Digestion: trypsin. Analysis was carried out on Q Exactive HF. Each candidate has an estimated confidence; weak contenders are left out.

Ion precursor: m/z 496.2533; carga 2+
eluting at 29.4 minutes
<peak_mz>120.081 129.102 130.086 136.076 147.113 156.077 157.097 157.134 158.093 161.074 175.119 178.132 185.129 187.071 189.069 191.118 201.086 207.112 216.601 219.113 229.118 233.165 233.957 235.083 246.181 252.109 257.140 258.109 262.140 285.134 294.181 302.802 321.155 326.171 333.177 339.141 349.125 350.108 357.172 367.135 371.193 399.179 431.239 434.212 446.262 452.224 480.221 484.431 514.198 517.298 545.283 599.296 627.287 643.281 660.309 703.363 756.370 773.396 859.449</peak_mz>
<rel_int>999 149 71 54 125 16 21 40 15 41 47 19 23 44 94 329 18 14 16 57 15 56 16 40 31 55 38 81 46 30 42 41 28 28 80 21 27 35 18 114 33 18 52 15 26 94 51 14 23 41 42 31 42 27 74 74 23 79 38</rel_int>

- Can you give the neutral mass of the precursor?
  Result 990.492 Da; calc: (m/z − 1.00728) × 2.

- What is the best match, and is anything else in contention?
  AFIDNHFK [high, 99%]

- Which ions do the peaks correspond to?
    120.081 immonium F
  129.102 y(1)-H2O
  130.086 y(1)-NH3
  147.113 y(1)
  191.118 a(2)
  219.113 b(2)
  229.118 internal-ID
  252.109 internal-NH
  257.140 internal-HF-CO
  285.134 internal-HF
  294.181 y(2)
  367.135 internal-DNH
  399.179 internal-NHF
  431.239 y(3)
  452.224 y(7)-NH3 2+
  480.221 internal-IDNH
  545.283 y(4)
  643.281 y(5)-NH3
  660.309 y(5)
  756.370 y(6)-NH3
  773.396 y(6)

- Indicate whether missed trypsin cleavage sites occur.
  Count: 0.